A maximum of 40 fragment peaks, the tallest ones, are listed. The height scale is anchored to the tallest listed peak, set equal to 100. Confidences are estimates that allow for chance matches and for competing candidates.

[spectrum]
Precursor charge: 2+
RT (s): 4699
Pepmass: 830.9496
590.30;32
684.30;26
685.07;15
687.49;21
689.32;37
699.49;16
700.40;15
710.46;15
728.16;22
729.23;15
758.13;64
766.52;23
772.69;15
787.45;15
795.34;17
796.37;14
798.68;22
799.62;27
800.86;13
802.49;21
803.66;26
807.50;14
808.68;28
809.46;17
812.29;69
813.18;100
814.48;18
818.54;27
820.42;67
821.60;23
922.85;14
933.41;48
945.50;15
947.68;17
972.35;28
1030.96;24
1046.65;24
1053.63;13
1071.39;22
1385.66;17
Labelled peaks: 590.30 y5 | 689.32 y6 | 710.46 b7-H2O | 728.16 b7 | 766.52 y14²⁺ | 820.42 y7 | 821.60 y7 isotope | 933.41 y8 | 972.35 b9 | 1046.65 y9 | 1053.63 b10-H2O | 1071.39 b10 | 1385.66 b13
Top candidate: EAVTTLLLMVNEATR (99%)
PTMs: none | Formula: C71H125N19O24S | Precursor mass error: -1.1 ppm | Bond coverage: 7 of 14

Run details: Proteolysis: trypsin. The instrument in this experiment was LTQ Orbitrap Velos; ions were fragmented by CID. MS2 resolution: low (0.5 m/z tolerance).